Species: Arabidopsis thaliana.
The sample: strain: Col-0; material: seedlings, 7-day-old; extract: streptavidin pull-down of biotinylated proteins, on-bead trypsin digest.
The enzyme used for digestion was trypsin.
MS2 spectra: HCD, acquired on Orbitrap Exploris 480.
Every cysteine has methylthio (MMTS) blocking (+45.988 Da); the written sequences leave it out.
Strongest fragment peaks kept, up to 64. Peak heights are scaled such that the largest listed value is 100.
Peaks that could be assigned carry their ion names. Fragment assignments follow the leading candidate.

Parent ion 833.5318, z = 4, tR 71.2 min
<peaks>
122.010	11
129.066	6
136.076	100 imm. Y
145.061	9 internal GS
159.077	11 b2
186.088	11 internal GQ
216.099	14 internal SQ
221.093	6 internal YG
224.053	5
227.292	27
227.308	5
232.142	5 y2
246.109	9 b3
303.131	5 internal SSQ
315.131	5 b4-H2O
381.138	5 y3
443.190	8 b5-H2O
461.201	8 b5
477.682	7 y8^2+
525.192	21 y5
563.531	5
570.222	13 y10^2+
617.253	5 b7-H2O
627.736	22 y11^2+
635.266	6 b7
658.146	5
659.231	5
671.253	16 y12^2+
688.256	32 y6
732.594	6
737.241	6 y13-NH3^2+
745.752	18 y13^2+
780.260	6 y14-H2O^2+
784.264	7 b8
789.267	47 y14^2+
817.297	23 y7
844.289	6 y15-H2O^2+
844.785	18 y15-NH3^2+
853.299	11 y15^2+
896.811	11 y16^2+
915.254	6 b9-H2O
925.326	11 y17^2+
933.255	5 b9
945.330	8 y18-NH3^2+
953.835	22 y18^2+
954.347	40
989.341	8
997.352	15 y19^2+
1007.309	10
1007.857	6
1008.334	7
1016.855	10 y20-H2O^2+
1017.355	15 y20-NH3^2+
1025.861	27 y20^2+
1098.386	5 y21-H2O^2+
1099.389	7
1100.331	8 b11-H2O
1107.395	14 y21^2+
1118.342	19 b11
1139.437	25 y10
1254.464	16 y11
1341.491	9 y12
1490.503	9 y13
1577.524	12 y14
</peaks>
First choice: TGSSQSSCCGQYGSGGSQSCSN[Deamidated]GQHEYGSCGR (high)
Mods: deamidation on N22
Chemical formula: C122H187N41O53S8
Calculated mass: 3330.0964 Da
Backbone bonds with an ion: 24 of 31
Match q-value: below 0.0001
Protein: Filaggrin-2 (FLG2, Q5D862)
Location: 372-403
Neutral mass: 3330.098 Da
Order taken from the database: T1-G2, S4-Q5, G10-Q11, G23-Q24, G28-S29, G31-R32